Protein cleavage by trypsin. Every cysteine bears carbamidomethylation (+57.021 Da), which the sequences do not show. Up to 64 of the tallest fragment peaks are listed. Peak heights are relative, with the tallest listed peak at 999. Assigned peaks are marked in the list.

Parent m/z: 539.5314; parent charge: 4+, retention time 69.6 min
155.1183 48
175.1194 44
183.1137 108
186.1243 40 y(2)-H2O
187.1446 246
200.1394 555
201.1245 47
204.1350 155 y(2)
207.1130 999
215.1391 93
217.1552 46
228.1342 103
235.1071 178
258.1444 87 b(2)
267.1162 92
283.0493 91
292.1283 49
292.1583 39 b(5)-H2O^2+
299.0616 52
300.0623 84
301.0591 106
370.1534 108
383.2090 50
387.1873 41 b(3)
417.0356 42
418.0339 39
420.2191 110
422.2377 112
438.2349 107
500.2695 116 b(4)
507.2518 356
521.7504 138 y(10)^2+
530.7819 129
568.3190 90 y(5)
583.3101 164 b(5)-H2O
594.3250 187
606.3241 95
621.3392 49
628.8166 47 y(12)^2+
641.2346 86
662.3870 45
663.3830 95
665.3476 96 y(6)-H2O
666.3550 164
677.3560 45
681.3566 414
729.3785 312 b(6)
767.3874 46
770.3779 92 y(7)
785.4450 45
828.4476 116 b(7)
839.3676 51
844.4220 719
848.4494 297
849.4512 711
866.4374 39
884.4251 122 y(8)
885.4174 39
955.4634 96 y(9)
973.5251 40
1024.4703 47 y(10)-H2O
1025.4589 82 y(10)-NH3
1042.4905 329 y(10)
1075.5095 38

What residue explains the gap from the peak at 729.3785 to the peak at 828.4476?
Gap: 99.0691 | Match: valine (V) | Residue mass: 99.0684

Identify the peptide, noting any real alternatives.
KEEITQVATISANSDHNIGK, probability 99%

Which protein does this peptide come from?
Chaperonin GroEL (groEL, P42383, Helicobacter pylori), residues 140 to 159.

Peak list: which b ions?
b2, b3, b4, b6 and b7.

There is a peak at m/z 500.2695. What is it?
The peak at m/z 500.2695 is assigned to b(4), which represents the first 4 residues (KEEI), charge 1+.

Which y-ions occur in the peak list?
y2, y5, y7, y8, y9, y10 and y12.